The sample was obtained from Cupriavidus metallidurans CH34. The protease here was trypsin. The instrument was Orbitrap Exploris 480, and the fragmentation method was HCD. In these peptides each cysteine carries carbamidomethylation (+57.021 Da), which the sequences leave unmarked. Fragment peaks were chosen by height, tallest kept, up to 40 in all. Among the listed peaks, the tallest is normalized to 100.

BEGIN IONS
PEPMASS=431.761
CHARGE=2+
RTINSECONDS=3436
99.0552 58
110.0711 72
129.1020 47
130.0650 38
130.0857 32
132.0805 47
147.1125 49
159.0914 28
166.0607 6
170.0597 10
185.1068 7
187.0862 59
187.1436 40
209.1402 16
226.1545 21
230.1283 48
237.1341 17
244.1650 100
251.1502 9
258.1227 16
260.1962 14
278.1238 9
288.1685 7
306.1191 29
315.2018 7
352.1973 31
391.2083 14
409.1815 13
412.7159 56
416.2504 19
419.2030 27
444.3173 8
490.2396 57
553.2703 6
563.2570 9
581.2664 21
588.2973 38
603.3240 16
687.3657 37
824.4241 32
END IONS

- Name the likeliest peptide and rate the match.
  [Gln->pyro-Glu]-QGHLAILK
Match probability: 99%
Next best: n/a

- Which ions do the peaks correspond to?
  110.0711 (imm(H)); 129.1020 (y1-H2O); 130.0857 (y1-NH3); 147.1125 (y1); 260.1962 (y2); 278.1238 (a3); 306.1191 (b3); 391.2083 (a4); 419.2030 (b4); 444.3173 (y4); 490.2396 (b5); 603.3240 (b6)
Looks chimeric with: AWTIHVGDTAPK/3 at m/z 432.56, with 244.1650 (y2); 258.1227 (b2); 315.2018 (y3); 416.2504 (y4); 588.2973 (y6); 687.3657 (y7); 824.4241 (y8)